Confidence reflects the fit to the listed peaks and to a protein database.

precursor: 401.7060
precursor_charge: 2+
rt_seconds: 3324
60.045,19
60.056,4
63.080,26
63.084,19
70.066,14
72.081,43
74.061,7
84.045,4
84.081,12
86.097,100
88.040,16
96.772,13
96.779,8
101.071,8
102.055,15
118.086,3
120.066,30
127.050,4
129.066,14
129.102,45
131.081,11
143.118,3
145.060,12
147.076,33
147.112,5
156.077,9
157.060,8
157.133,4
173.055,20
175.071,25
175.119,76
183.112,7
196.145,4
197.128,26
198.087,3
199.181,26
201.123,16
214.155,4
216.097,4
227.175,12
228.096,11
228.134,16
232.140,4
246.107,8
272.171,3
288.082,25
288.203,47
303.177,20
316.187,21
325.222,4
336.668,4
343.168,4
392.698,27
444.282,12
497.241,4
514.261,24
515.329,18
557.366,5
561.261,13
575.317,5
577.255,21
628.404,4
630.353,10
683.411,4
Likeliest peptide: DGDLVQR
Chance of being right: 70%
Runners-up: another sequence or form 30%
Measured neutral mass: 801.397 Da
Peaks accounted for: y(1) 175.119; y(2) 303.177; y(4) 515.329; y(5) 630.353; b(2) 173.055; b(3) 288.082; a(1) 88.040; a(2) 145.060; precursor-H2O 2+ 392.698; Imm-V 72.081; Imm-Q-NH3 84.045; Imm-L/I 86.097; Imm-Q 101.071

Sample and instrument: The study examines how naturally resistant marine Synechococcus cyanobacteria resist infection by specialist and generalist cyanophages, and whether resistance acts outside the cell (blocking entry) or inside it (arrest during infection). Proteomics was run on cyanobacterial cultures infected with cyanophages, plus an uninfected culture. Sample conditions: organism: Synechococcus; treatment: cyanophage infection. For digestion, trypsin was used. Mass spectrometer: Q Exactive. Fragmentation method: HCD.